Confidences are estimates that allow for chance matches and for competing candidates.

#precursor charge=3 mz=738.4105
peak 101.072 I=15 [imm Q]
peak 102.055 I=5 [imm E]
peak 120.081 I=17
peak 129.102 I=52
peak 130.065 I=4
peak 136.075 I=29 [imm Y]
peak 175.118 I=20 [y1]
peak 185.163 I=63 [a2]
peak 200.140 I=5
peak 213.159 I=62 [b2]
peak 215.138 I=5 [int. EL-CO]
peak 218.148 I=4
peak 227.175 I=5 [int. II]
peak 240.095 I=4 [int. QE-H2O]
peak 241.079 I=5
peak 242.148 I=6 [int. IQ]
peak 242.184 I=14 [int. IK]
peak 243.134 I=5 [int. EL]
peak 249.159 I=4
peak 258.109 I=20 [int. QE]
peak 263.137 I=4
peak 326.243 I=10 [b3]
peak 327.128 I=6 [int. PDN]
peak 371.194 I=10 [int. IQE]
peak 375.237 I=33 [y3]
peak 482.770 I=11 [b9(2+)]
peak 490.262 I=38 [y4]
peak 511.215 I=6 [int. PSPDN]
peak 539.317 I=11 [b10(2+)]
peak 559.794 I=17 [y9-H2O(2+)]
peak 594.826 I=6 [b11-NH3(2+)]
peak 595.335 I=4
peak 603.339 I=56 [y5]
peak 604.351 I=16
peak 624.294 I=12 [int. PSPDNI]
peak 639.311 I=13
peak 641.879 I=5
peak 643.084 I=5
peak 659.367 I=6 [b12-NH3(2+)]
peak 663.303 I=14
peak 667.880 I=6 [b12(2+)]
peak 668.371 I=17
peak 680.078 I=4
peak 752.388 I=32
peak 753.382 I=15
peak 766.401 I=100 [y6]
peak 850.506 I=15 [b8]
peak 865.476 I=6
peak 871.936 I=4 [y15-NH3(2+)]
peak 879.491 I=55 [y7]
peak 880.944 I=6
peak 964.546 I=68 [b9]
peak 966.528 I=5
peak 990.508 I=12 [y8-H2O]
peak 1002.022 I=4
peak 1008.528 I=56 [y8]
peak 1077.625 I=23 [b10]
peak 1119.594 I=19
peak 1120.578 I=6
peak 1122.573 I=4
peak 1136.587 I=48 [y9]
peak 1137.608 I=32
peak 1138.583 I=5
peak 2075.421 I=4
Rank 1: VIIKPSPDNIQELYLDSLR, very strong
Elemental formula: C100H165N25O31
Calculated monoisotopic mass: 2212.2103 Da
Precursor error: -0.3 ppm
Share of listed intensity explained: 73%
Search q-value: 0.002
Specificity: one end was not made by the enzyme
Order taken from the database: V1-I2, K4-D8, S17-L18

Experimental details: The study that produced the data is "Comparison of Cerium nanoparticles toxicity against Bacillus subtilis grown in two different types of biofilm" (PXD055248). Biological source: Bacillus subtilis. Proteins were digested with trypsin. The peptides were measured on Q Exactive.